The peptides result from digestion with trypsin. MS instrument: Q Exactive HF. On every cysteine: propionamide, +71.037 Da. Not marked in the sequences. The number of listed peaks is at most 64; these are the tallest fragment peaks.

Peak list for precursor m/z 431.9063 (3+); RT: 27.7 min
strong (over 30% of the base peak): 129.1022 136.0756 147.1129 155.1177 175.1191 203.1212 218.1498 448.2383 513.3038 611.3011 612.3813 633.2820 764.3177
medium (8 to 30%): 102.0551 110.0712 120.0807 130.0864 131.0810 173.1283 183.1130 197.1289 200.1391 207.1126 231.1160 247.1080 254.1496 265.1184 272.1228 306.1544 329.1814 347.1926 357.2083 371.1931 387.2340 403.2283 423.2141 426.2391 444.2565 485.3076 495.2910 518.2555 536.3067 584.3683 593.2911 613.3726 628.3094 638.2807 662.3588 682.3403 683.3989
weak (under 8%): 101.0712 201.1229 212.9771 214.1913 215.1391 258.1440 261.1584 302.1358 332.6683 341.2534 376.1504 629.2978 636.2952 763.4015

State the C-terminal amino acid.
Lysine (K)

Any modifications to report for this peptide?
Negative.

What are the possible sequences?
KIVGDVAYTEAK
Posterior probability: 99%

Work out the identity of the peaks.
y1 147.1129, y2 218.1498, y3 347.1926, y4 448.2383, y5 611.3011, y5^2 306.1544, y6 682.3403, b3 341.2534, b5 513.3038, b6 612.3813, b7 683.3989, y1-H2O 129.1022, y1-NH3 130.0864, y2-H2O 200.1391, y2-NH3 201.1229, y3-H2O 329.1814, y5-H2O 593.2911, y6-H2O^2 332.6683, y7-H2O 763.4015, y10-NH3^2 518.2555, b5-H2O 495.2910, a2 214.1913, a5 485.3076, prec-NH3^3 426.2391, int YT-H2O 247.1080, int YT 265.1184, int VGD 272.1228, int TEA 302.1358, int VGDV 371.1931, immonium E 102.0551, immonium Y 136.0756

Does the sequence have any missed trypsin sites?
1 missed, following K1.

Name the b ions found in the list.
b3, b5, b6 and b7.

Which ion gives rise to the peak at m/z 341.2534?
That's b3 at m/z 341.2534, in other words the first 3 residues (KIV), charge 1+.

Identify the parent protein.
C-1-tetrahydrofolate synthase, cytoplasmic (MTHFD1, A4FUD0), residues 251 to 262.